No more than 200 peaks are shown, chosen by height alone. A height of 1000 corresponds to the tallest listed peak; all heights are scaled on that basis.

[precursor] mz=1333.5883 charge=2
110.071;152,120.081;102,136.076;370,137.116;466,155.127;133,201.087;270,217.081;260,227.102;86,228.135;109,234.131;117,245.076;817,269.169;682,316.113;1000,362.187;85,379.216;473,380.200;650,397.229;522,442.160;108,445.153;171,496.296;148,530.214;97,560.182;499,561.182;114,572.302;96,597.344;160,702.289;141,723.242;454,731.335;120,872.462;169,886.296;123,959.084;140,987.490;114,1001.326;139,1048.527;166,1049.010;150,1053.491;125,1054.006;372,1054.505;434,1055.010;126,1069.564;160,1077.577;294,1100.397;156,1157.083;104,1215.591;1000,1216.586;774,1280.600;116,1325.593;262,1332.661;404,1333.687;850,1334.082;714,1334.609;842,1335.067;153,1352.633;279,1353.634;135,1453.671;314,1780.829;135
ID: DEAEDYYDVITHPMDFQTVQNK[+8.0142] [0.99]
Modifications: a heavy SILAC label on K22
Precursor error: -4.2 ppm
Cleavages seen: 18 of 21
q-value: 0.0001
Organism: Homo sapiens
Order not shown by the fragments: D1-E2, P13-M14, F16-Q17
Annotation: 110.071 = imm. H | 120.081 = imm. F | 136.076 = imm. Y | 137.116 = y1-H2O | 155.127 = y1 | 201.087 = int EA | 217.081 = a2 | 228.135 = int VQ | 245.076 = b2 | 269.169 = y2 | 316.113 = b3 | 379.216 = y3-H2O | 380.200 = y3-NH3 | 397.229 = y3 | 442.160 = int DYY | 445.153 = b4 | 496.296 = y4 | 560.182 = b5 | 561.182 = b5 M+1 | 597.344 = y5 | 723.242 = b6 | 872.462 = y7 | 886.296 = b7 | 987.490 = y8 | 1001.326 = b8 | 1054.006 = y17²⁺ | 1054.505 = y17²⁺ M+1 | 1055.010 = y17²⁺ M+2 | 1100.397 = b9 | 1215.591 = y10 | 1216.586 = y10 M+1 | 1352.633 = y11 | 1353.634 = y11 M+1 | 1453.671 = y12

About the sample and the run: Taxon: Homo sapiens. Sample details: strain: HEK293T; material: nuclear extract pull-down; extract: mononucleosome pull-down, in-gel digest; bait: H2AK119ub1 mononucleosome and unmodified H2A mononucleosome mixed. enzyme=trypsin. Instrument: Q Exactive (fragmentation by HCD).